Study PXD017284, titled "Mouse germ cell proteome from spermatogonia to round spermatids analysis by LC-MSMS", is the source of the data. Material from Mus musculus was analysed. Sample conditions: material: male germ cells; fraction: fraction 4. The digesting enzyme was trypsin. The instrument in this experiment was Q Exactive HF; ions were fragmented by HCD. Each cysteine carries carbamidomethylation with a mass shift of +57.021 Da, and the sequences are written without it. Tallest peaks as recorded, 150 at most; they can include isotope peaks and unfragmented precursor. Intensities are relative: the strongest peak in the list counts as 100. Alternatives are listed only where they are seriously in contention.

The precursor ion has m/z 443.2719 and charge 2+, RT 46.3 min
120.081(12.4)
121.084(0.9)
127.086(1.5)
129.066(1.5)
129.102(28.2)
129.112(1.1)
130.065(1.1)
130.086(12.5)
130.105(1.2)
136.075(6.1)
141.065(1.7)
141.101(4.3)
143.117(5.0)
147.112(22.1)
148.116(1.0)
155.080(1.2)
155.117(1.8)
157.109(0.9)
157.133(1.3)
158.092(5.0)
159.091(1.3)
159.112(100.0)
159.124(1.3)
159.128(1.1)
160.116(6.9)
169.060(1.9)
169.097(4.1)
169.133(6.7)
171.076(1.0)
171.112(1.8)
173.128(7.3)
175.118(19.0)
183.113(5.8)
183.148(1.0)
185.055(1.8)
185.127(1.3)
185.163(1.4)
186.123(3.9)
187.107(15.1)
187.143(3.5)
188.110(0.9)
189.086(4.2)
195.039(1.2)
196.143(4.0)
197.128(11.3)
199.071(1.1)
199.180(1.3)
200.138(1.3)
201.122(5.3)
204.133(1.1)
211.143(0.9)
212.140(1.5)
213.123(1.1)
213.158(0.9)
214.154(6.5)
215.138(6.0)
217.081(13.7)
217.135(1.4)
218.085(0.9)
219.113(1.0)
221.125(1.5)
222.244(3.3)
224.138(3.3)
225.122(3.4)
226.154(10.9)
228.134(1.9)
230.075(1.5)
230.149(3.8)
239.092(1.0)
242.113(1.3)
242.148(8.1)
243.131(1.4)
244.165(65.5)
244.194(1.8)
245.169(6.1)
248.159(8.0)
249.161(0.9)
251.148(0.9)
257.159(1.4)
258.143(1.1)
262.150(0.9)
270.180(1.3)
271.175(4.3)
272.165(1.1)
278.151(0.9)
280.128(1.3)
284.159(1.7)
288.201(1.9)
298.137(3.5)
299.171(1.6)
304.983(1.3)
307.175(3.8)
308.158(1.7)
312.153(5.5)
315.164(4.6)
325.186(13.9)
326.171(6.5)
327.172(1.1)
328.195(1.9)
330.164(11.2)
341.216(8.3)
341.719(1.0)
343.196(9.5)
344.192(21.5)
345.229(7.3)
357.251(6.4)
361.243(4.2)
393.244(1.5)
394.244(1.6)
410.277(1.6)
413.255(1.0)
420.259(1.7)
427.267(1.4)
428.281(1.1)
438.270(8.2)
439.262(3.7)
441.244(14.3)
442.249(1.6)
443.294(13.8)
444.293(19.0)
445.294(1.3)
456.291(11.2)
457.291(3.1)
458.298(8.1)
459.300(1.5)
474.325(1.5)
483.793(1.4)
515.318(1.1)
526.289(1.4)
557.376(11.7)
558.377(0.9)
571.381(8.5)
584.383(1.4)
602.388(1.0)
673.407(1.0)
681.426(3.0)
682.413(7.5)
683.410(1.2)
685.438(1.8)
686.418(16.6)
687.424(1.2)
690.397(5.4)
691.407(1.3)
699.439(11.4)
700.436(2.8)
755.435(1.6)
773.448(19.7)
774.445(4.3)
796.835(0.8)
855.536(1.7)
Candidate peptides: {"SVQITLPK": "99%"}
Modifications: none | Formula: C40H72N10O12 | Calculated monoisotopic mass: 884.5331 Da | Explained intensity: 44% | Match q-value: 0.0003 | Order taken from the database: S1-V2
Peak assignments: 147.112 y1 | 244.165 y2 | 357.251 y3 | 458.298 y4 | 571.381 y5 | 699.439 y6 | 187.107 b2 | 315.164 b3 | 129.102 y1-H2O | 130.086 y1-NH3 | 226.154 y2-H2O | 681.426 y6-H2O | 682.413 y6-NH3 | 341.216 y6-H2O 2+ | 169.097 b2-H2O | 298.137 b3-NH3 | 159.112 a2 | 325.186 internal QIT-H2O | 343.196 internal QIT | 148.116 y1 isotope | 160.116 a2 isotope | 188.110 b2 isotope | 245.169 y2 isotope | 341.719 y6-H2O 2+ isotope | 459.300 y4 isotope